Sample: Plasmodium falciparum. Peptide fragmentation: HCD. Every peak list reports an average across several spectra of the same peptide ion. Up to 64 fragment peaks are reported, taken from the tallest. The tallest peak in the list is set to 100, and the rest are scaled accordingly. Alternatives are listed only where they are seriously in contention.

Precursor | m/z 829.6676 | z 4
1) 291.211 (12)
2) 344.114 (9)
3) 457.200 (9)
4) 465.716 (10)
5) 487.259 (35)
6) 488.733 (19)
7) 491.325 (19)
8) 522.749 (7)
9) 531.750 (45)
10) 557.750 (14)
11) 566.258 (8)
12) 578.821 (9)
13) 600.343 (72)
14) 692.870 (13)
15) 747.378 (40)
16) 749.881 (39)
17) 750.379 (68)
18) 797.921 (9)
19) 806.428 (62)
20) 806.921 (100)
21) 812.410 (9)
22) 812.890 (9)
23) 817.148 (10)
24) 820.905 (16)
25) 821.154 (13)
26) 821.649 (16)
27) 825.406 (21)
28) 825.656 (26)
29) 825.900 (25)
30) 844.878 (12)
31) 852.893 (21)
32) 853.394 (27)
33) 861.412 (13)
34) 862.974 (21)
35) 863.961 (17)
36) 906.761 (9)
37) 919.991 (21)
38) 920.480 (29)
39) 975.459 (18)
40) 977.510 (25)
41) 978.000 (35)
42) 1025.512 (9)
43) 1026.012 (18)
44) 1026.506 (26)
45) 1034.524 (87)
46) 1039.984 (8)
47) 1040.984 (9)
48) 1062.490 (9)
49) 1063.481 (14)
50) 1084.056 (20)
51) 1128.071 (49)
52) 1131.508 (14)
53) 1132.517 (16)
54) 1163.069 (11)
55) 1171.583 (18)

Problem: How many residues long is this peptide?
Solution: Peptide length = 25 residues.

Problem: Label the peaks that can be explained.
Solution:
- y1, 291.21
- internal NDN, 344.11
- internal NDNL, 457.20
- b3, 487.26
- y3, 491.33
- b4, 600.34
- y9^2, 692.87
- b5, 747.38
- y10^2, 749.88
- y10^2 M+1, 750.38
- y11-NH3^2, 797.92
- y11^2, 806.43
- y11^2 M+1, 806.92
- p-NH3^4, 825.41
- p-NH3^4 M+1, 825.66
- p-NH3^4 M+2, 825.90
- b6, 861.41
- y12^2, 862.97
- y13^2, 919.99
- y13^2 M+1, 920.48
- b7, 975.46
- y14^2, 977.51
- y14^2 M+1, 978.00
- y15-H2O^2, 1025.51
- y15-NH3^2, 1026.01
- y15-NH3^2 M+1, 1026.51
- y15^2, 1034.52
- b8, 1062.49
- y16^2, 1084.06
- b9-H2O, 1131.51
- b9-H2O M+1, 1132.52

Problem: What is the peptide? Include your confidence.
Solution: [+144.1021]-DNLIM[+15.9949]NNSSVNDNLLNNDDK[+144.1021]YNSLK[+144.1021]
Confidence: 0.99
Could also be: -

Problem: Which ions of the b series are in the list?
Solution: b3, b4, b5, b6, b7 and b8.